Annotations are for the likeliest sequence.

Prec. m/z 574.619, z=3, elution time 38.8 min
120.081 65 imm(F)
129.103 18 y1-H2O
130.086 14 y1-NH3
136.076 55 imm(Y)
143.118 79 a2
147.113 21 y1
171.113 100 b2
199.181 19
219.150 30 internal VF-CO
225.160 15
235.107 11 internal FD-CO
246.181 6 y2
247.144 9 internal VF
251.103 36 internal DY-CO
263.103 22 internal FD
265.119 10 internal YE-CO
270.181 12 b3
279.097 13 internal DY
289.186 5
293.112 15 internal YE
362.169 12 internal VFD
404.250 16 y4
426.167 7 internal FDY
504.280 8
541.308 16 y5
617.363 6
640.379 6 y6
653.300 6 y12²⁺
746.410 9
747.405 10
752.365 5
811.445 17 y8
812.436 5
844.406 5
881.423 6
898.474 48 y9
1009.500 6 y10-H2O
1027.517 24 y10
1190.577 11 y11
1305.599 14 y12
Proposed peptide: VAVFDYESGNVHSAVK
Posterior probability: 0.90
Modified residues: none
Monoisotopic mass: 1720.8420 Da
Share of listed intensity explained: 88%
Bonds covered: 12 of 15
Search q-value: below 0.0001

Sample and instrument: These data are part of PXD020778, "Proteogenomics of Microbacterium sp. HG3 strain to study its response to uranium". Species of origin: Microbacterium sp. Sample conditions: strain: HG3. The digesting enzyme was trypsin. Mass spectrometer: Q Exactive HF.